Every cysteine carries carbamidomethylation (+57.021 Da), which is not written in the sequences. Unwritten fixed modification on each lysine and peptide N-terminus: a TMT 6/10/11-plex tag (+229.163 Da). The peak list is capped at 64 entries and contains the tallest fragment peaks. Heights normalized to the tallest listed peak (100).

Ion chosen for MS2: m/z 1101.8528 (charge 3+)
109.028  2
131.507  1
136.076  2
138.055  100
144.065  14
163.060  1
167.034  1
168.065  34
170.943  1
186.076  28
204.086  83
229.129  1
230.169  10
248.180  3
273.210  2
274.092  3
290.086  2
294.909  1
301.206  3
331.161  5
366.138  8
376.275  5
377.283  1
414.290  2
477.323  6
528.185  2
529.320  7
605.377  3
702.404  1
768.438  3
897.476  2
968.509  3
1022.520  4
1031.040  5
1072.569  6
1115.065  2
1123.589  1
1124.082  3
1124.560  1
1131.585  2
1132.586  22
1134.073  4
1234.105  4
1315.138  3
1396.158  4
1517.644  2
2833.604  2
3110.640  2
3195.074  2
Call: ALDNSSLYAEYQTK with an N-glycan of about 1241 Da, composition not settled, taking the precursor as the M+1 isotope peak - probable
Fragment assignments: 376.275 is y1 +K, 477.323 is y2 +T, 605.377 is y3 +Q, 768.438 is y4 +Y, 897.476 is y5 +E, 968.509 is y6 +A, 1131.585 is y7 +Y, 301.206 is b1 +A, 414.290 is b2 +L, 529.320 is b3 +D, 273.210 is a1, 138.055 is HexNAc fragment oxonium, 144.065 is HexNAc fragment oxonium, 168.065 is HexNAc-2H2O oxonium, 186.076 is HexNAc-H2O oxonium, 204.086 is HexNAc oxonium, 366.138 is HexHexNAc oxonium, 528.185 is Hex2HexNAc oxonium, 1031.040 is Y0 2+, 1132.586 is Y1 2+, 1234.105 is Y2 2+, 1315.138 is Y3 2+, 1396.158 is Y4 2+, 136.076 is immonium Y, 230.169 is cleaved tag

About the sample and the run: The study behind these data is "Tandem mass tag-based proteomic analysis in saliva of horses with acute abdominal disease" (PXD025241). Sample: Equus caballus. Conditions of this sample: material: saliva; mixed conditions: acute abdominal disease and healthy horses with pooled internal standard. The digesting enzyme was trypsin. Mass spectrometer: Q Exactive Plus.